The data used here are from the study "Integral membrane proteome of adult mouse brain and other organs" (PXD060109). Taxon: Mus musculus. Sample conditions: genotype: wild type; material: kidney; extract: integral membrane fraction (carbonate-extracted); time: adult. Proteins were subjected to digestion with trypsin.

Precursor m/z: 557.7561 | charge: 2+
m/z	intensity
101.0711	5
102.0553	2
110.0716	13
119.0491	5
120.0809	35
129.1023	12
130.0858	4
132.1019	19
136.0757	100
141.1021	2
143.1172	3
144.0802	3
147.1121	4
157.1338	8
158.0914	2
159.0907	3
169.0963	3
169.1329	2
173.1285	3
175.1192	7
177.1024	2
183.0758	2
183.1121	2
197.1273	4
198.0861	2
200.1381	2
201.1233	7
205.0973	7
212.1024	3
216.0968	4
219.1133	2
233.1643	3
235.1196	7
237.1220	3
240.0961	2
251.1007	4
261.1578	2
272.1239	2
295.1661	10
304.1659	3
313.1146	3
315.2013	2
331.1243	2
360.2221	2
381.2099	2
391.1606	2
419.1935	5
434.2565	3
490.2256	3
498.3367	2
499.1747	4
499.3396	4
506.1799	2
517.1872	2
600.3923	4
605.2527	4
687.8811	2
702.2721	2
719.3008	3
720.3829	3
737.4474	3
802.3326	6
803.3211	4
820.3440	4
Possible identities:
* FGVDADNTYI (99%)
Monoisotopic mass: 1113.4979 Da; Precursor mass error: -0.2 ppm; Explained intensity: 58%; Backbone bonds with an ion: 8 of 9; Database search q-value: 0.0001; Protein's organism: Mus musculus; Precursor neutral mass: 1113.498 Da; Residues the ladder does not order: F1-G2
What each peak is: 132.1019 -> y1 +I, 295.1661 -> y2 +Y, 205.0973 -> b2 +FG, 304.1659 -> b3 +V, 419.1935 -> b4 +D, 490.2256 -> b5 +A, 605.2527 -> b6 +D, 719.3008 -> b7 +N, 820.3440 -> b8 +T, 702.2721 -> b7-NH3, 802.3326 -> b8-H2O, 803.3211 -> b8-NH3, 177.1024 -> a2, 198.0861 -> internal NT-H2O, 216.0968 -> internal NT, 272.1239 -> internal GVD, 313.1146 -> internal DNT-H2O, 331.1243 -> internal DNT, 120.0809 -> F immonium, 136.0757 -> Y immonium